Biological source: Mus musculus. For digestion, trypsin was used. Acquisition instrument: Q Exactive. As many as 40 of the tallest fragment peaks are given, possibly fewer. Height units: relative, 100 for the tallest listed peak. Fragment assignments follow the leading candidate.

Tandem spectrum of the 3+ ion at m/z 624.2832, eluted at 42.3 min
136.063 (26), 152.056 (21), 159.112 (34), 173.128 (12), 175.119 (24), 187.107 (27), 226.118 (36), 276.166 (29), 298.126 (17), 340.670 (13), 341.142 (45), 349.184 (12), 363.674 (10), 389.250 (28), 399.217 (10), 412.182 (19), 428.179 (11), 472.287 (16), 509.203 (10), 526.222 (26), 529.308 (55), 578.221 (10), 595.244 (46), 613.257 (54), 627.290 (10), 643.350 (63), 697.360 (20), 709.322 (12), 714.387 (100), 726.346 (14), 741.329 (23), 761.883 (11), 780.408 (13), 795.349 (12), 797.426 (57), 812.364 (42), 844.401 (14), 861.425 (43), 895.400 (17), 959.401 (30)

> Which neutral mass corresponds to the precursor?
Neutral mass = 3 × (m/z − 1.00728) = 1869.828 Da.

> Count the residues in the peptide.
17 residues in total.

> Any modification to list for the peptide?
Yes. On the peptide: oxidation on M10 and phosphorylation on T14.

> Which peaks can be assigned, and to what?
175.119 [y1], 276.166 [y2], 389.250 [y3], 627.290 [y5], 741.329 [y6], 812.364 [y7], 959.401 [y8], 187.107 [b2], 472.287 [y4-H3PO4], 529.308 [y5-H3PO4], 643.350 [y6-H3PO4], 714.387 [y7-H3PO4], 861.425 [y8-H3PO4], 895.400 [y8-CH4SO], 159.112 [a2], 226.118 [int(PQ)], 341.142 [int(PQD)], 412.182 [int(PQDA)], 428.179 [int(SPQD)], 526.222 [int(PQDAN)], 613.257 [int(PQDANS)]

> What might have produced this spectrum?
VSPQDANSLM(ox)ANGT(ph)LTR [98%]

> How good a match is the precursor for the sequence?
Expected m/z 624.2837; deviation -0.8 ppm.